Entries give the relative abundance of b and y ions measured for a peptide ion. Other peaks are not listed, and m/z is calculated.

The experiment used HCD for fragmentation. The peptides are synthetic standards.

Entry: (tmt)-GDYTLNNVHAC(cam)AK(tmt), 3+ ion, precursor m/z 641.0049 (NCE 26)
376.276 24 y1
402.219 10 b2
408.223 82 y5^2
447.313 19 y2
457.758 8 y6^2
514.779 8 y7^2
565.282 4 b3
571.801 4 y8^2
607.344 74 y3
622.317 76 b9^2
657.836 39 b10^2
666.330 18 b4
678.381 100 y4
737.851 16 b11^2
760.398 10 y11^2
773.370 4 b12^2
779.414 18 b5
815.440 63 y5
893.457 19 b6
914.508 3 y6
1007.500 43 b7
1106.568 52 b8

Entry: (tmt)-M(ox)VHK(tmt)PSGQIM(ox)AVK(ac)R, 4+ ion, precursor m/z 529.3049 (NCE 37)
175.119 25 y1
307.170 16 b3^2
324.202 16 b4^3
331.686 5 y5^2
345.224 22 y2
377.206 7 b1
385.563 7 b6^3
388.228 6 y6^2
404.571 9 b7^3
444.293 34 y3
447.257 79 b8^3
476.274 19 b2
484.951 19 b9^3
485.799 80 b4^2
515.330 100 y4
533.963 10 b10^3
572.811 4 y10^2
577.841 3 b6^2
606.352 19 b7^2
613.333 3 b3
662.365 56 y5
670.381 66 b8^2
726.924 8 b9^2
751.440 3 y11^2
775.449 9 y6

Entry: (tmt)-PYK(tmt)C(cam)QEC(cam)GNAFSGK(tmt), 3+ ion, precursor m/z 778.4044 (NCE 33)
376.276 15 y1
424.276 18 b3^2
433.297 29 y2
490.286 10 b2
504.291 6 b4^2
520.329 63 y3
568.320 19 b5^2
632.842 45 b6^2
667.398 51 y4
712.857 33 b7^2
738.435 28 y5
741.368 19 b8^2
798.389 100 b9^2
833.908 56 b10^2
852.478 8 y6
907.442 24 b11^2
909.499 22 y7
922.463 14 y12^2
950.958 8 b12^2
979.469 4 b13^2
1003.995 6 y13^2
1069.530 19 y8
1198.572 9 y9

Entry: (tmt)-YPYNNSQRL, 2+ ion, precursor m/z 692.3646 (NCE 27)
288.203 1 y2
393.234 100 b1
416.262 2 y3
490.286 1 b2
496.251 7 y8^2
503.294 2 y4
617.337 2 y5
626.817 25 b8^2
653.350 4 b3
767.393 4 b4
881.435 3 b5
894.443 1 y7
968.468 3 b6
991.496 50 y8
1096.526 2 b7

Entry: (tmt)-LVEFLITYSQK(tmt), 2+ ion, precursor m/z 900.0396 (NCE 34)
343.254 100 b1
376.276 52 y1
442.323 71 b2
504.334 24 y2
571.365 76 b3
591.366 53 y3
718.434 53 b4
754.430 35 y4
831.518 71 b5
855.477 76 y5
944.602 44 b6
968.561 41 y6
1045.650 17 b7
1081.646 21 y7
1208.713 2 b8
1228.714 18 y8
1295.745 3 b9
1357.756 17 y9
1423.803 2 b10
1456.825 15 y10

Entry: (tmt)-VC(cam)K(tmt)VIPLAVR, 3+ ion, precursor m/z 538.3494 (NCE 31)
175.119 58 y1
274.187 1 y2
278.184 1 y5^2
329.239 11 b1
345.224 2 y3
423.767 12 b3^2
458.309 1 y4
473.301 31 b4^2
489.269 2 b2
529.843 100 b5^2
555.361 37 y5
562.889 6 y8^2
578.370 4 b6^2
634.912 39 b7^2
642.905 34 y9^2
668.445 8 y6
670.430 76 b8^2
719.965 37 b9^2
767.514 6 y7
945.596 1 b4
1058.680 4 b5
1284.802 1 y9

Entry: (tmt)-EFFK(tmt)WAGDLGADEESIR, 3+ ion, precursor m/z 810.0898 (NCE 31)
175.119 32 y1
288.203 2 y2
359.213 16 b1
375.235 18 y3
504.278 18 y4
505.807 18 b4^2
598.847 18 b5^2
633.320 41 y5
634.366 39 b6^2
653.350 5 b3
662.876 14 b7^2
720.390 100 b8^2
776.932 18 b9^2
805.443 18 b10^2
840.961 11 b11^2
876.406 18 y8
888.460 9 y14^2
898.475 52 b12^2
961.994 7 y15^2
962.996 20 b13^2
989.490 43 y9
1027.517 23 b14^2
1035.528 16 y16^2
1071.033 11 b15^2
1161.538 20 y11
1232.575 14 y12
1418.655 9 y13

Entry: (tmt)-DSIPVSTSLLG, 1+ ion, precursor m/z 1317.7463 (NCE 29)
345.197 12 b1
432.229 22 b2
545.313 100 b3
642.366 8 b4
741.434 39 b5
773.440 29 y8
828.466 20 b6
929.514 14 b7
1016.546 26 b8
1129.630 42 b9
1242.714 53 b10

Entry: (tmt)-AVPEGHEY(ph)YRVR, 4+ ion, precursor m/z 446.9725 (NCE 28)
175.119 6 y1
274.187 1 y2
297.180 2 y4^2
301.207 21 b1
368.166 33 y7^3
387.173 79 y8^3
400.276 100 b2
410.729 4 b6^2
418.694 9 y5^2
462.538 36 y10^3
475.251 2 b7^2
483.216 37 y6^2
504.568 4 b10^3
537.590 2 b11^3
551.745 20 y7^2
580.256 53 y8^2
596.766 1 b8^2
626.371 20 b4
644.777 15 y9^2
683.393 10 b5
693.304 11 y10^2
836.381 2 y5
965.424 2 y6